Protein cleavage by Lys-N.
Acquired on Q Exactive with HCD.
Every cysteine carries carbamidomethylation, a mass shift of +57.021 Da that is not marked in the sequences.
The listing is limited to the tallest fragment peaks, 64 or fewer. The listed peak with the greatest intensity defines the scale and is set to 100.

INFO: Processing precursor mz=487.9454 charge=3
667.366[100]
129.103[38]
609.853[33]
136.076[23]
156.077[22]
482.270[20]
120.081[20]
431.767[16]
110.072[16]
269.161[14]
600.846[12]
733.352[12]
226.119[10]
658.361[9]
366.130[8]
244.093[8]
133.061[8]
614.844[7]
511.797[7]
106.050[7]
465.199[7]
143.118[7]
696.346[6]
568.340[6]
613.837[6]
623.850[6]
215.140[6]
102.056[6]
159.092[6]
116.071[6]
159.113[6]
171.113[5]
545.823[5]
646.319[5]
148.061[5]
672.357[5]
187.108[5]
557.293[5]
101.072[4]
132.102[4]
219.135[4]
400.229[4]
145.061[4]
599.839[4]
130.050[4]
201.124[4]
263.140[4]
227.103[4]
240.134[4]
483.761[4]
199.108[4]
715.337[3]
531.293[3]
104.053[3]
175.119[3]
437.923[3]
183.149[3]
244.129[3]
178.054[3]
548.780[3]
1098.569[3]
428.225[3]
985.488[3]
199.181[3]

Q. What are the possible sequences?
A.
1. KDQLDRARFILS (confidence 99%)

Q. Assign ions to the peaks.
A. 101.07 imm Q | 106.05 y_1 | 120.08 imm F | 201.12 y_2-H2O | 219.14 y_2 | 226.12 b_2-H2O | 227.10 b_2-NH3 | 244.09 internal DQ | 244.13 b_2 | 431.77 y_7 2+ | 482.27 parent-NH3 3+ | 483.76 b_8-NH3 2+ | 545.82 y_9 2+ | 557.29 b_9-NH3 2+ | 600.85 y_10-H2O 2+ | 609.85 y_10 2+ | 613.84 b_10-NH3 2+ | 658.36 y_11-H2O 2+ | 667.37 y_11 2+

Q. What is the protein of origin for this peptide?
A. Uncharacterized protein (BOX15_Mlig000734g1, A0A267GII4), residues 583 to 594 (other genes whose proteins hold it: 2).

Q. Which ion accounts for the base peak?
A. m/z 667.366: y_11 2+, the last 11 residues (DQLDRARFILS), charge 2+.

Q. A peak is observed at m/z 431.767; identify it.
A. The identity of the m/z 431.767 peak is y_7 2+: the last 7 residues (RARFILS), charge 2+.